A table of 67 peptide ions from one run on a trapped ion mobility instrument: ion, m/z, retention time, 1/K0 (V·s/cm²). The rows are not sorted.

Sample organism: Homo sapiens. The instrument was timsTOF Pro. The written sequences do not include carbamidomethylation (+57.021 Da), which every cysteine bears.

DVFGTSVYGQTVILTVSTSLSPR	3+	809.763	102.4	1.097
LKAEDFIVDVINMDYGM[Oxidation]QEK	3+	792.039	92.0	0.965
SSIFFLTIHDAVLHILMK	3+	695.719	104.2	0.947
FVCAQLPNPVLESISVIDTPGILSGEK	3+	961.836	106.5	1.035
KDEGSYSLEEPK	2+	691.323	27.1	0.996
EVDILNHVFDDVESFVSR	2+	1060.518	104.5	1.231
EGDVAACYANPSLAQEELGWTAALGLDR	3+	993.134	99.5	1.064
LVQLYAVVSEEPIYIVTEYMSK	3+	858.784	108.8	0.987
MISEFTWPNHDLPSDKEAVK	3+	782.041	57.7	0.961
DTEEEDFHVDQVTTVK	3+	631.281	46.3	0.867
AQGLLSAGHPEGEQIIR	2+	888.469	46.3	1.133
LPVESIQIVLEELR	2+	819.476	101.7	1.093
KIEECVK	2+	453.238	4.0	0.805
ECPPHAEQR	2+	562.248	1.3	0.843
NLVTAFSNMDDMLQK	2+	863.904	84.1	1.104
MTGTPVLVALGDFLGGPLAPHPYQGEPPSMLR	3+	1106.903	107.1	1.109
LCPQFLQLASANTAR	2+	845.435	66.7	1.091
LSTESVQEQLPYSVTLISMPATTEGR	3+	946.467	87.8	1.020
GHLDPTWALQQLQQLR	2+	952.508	84.4	1.124
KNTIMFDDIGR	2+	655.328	44.9	0.962
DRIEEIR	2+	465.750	21.4	0.837
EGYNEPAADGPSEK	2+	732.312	25.4	0.972
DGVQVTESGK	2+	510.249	20.2	0.831
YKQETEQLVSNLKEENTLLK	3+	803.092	55.4	1.012
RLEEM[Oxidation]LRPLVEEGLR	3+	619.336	54.5	0.904
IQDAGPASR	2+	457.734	14.3	0.800
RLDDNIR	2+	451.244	17.3	0.842
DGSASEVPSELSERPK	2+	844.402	36.4	1.098
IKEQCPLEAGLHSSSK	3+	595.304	28.2	0.877
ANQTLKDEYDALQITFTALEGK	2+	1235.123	93.2	1.326
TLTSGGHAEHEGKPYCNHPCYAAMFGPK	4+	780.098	35.5	1.047
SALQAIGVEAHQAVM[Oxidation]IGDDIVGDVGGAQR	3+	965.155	93.2	1.229
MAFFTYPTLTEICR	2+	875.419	86.7	1.127
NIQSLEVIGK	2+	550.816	48.6	0.896
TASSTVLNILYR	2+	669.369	68.6	0.990
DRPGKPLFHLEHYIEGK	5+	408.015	46.0	0.774
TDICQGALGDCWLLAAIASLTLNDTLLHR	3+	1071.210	114.1	1.243
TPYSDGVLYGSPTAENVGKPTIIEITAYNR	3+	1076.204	75.1	1.084
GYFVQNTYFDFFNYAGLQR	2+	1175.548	101.1	1.289
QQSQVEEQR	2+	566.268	1.4	0.855
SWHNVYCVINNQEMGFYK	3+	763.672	67.0	0.923
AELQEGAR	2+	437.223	12.3	0.796
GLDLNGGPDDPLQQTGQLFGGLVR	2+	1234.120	99.7	1.304
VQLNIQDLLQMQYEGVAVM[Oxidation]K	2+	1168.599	94.9	1.293
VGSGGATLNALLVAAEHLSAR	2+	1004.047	89.4	1.322
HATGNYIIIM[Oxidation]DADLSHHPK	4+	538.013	40.2	0.817
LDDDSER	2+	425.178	1.1	0.788
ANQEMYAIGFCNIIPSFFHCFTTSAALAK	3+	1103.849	106.6	1.128
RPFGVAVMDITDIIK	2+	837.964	85.0	1.127
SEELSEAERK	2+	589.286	14.9	0.909
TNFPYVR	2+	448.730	40.3	0.797
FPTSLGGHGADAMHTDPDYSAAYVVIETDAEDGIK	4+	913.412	79.8	1.154
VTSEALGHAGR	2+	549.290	16.7	0.902
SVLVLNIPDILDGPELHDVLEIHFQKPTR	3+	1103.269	102.5	1.165
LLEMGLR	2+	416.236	47.6	0.774
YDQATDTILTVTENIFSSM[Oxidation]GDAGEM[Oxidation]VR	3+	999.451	102.4	1.046
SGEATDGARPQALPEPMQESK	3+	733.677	38.9	0.892
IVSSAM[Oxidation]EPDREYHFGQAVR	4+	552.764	37.4	0.880
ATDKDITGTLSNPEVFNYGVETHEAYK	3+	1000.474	61.7	1.125
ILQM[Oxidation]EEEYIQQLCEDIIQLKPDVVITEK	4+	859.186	105.1	1.043
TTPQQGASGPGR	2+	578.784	11.6	0.862
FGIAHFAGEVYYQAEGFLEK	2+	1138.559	91.6	1.264
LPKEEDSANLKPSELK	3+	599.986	33.8	0.915
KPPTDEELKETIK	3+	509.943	28.2	0.833
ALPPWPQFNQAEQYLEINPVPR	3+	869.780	98.5	1.043
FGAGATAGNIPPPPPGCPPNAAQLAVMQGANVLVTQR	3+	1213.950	87.0	1.291
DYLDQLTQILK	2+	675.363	95.9	0.988